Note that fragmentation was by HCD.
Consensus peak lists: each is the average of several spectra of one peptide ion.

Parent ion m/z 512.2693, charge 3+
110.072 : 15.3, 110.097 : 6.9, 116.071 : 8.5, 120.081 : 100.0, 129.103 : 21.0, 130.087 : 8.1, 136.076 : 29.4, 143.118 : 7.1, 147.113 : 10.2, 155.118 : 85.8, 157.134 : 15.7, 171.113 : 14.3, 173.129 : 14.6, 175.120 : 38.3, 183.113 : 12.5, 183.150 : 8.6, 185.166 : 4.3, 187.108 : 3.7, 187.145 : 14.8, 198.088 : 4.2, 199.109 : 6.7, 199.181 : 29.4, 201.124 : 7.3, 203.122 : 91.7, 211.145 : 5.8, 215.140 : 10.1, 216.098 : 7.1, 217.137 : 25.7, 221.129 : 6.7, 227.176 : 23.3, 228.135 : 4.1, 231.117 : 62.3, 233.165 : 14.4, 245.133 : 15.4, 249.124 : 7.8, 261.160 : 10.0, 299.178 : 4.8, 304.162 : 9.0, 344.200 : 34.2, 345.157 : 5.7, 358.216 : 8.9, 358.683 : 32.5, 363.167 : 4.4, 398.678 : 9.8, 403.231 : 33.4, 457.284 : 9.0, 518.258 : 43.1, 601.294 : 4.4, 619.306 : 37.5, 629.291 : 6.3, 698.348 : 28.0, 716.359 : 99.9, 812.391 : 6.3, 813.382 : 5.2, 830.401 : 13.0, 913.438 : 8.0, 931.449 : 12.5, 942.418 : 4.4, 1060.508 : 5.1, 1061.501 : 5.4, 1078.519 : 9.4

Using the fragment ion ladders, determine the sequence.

The neutral mass of the precursor (m/z 512.2693, 3+) is 1533.786 Da.

The y ladder begins at 19.018 (water plus a proton) and is read from the C-terminus:
y1 175.120: +156.102 = R
y2 304.162: +129.042 = E
y3 403.231: +99.069 = V
y4 518.258: +115.027 = D
y5 619.306: +101.048 = T
y6 716.359: +97.053 = P
y7 830.401: +114.042 = N
y8 931.449: +101.048 = T
y9 1078.519: +147.070 = F
Intact peptide (MH+) less the final y ion: 456.27 = a stretch of undetermined residues

b ladder as read from the N-terminus, with a proton (1.007) as the base:
b2 231.117: +230.110 = a gap, perhaps E + T, or M + V
b3 344.200: +113.083 = L/I
b4 457.284: +113.084 = L/I

Combined: {230.110}LLFTNPTDVER. These steps give only the mass of each gap. Any L could be I.

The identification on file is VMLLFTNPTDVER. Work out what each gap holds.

The gap of 230.110 is VM, calculated 230.109.
The whole peptide comes to 1533.786 Da, against 1533.786 measured.

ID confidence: 0.99
Peak assignments: 120.08 (imm. F), 171.11 (int(PT-CO)), 175.12 (y1), 198.09 (int(TN-H2O)), 199.11 (int(PT)), 199.18 (int(LL-CO)), 203.12 (a2), 216.10 (int(TN)), 217.14 (int(ML-CO)), 221.13 (int(FT-CO)), 227.18 (int(LL)), 231.12 (b2), 233.17 (int(LF-CO)), 245.13 (int(ML)), 249.12 (int(FT)), 261.16 (int(LF)), 304.16 (y2), 344.20 (b3), 345.16 (int(FTN-H2O)), 358.22 (int(MLL)), 358.68 (y6++), 363.17 (int(FTN)), 403.23 (y3), 457.28 (b4), 518.26 (y4), 601.29 (y5-H2O), 619.31 (y5), 698.35 (y6-H2O), 716.36 (y6), 812.39 (y7-H2O), 813.38 (y7-NH3), 830.40 (y7), 913.44 (y8-H2O), 931.45 (y8), 1060.51 (y9-H2O), 1061.50 (y9-NH3), 1078.52 (y9)